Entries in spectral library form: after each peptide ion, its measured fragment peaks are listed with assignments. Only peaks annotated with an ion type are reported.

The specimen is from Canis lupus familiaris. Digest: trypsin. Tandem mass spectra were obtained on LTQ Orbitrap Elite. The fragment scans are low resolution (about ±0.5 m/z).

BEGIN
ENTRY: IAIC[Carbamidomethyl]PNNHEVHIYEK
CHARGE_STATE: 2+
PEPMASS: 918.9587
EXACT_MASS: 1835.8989
m/e | height | Annotation
439.25 | 23 | y3+
458.31 | 15 | b4+
642.11 | 25 | y10++
672.39 | 17 | y5-NH3+
689.32 | 39 | y5+
690.32 | 59 | y11++
770.41 | 70 | y12++
788.52 | 38 | y6+
846.12 | 99 | b14++
910.14 | 24 | precursor-H2O++
1049.34 | 17 | b9+
1054.47 | 20 | y8+
1168.74 | 13 | y9+
1285.62 | 83 | b11+
1379.77 | 100 | y11+
1398.60 | 34 | b12+
END
Estimated confidence: almost certain